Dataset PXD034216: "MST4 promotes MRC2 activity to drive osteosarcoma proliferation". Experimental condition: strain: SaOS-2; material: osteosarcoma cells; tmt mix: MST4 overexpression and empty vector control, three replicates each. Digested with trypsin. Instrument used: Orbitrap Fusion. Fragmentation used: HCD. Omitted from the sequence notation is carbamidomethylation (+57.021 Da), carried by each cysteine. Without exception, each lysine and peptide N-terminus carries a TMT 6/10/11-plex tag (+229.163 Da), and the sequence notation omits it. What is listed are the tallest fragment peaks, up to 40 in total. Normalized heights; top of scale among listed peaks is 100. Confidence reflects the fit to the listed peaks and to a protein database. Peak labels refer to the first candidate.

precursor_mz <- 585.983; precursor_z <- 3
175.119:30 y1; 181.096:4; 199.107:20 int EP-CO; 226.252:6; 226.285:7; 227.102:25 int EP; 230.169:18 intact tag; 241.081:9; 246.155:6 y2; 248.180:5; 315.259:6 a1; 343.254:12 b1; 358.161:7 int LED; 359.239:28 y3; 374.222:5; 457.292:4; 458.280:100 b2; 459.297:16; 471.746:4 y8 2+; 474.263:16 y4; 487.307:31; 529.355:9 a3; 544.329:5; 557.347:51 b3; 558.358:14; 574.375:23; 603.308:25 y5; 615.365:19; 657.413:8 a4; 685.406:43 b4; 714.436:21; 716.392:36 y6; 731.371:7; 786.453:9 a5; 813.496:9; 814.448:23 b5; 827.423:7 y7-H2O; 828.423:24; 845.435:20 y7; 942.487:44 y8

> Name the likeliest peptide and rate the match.
IDVQEPELEDLAR [0.99]